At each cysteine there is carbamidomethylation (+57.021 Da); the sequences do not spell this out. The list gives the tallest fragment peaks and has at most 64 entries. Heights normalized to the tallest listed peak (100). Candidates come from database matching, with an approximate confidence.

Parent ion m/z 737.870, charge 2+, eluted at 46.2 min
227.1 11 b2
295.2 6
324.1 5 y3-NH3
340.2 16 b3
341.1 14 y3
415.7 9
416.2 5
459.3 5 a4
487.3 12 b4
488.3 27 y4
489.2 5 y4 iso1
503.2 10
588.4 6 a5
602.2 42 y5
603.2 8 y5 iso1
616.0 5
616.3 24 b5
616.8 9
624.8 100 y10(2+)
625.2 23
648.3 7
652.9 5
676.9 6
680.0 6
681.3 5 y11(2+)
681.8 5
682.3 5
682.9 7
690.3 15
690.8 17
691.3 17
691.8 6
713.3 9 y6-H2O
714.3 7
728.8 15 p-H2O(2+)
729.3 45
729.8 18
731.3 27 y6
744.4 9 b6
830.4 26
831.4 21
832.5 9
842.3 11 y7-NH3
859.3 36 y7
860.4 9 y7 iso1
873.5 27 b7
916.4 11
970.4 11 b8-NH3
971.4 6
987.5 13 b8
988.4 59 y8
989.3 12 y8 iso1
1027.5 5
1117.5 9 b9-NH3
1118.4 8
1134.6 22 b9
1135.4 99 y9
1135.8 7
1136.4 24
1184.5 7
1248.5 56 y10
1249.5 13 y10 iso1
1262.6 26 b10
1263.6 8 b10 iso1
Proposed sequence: IIIFEQENFQGH
Est. probability: 0.99
Also possible: none
Chemical formula: C68H99N17O20 | Theoretical neutral mass: 1473.7252 Da | Intensity explained: 68% | Bonds covered: 10 of 11 | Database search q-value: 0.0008 | Observed mass: 1473.725 Da

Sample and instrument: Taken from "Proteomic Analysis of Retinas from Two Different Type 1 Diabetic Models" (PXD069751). Sample origin: Mus musculus. Conditions of this sample: material: retina. Protease used: trypsin. Acquisition: CID on Orbitrap Eclipse. Fragment m/z values are accurate only to about 0.5.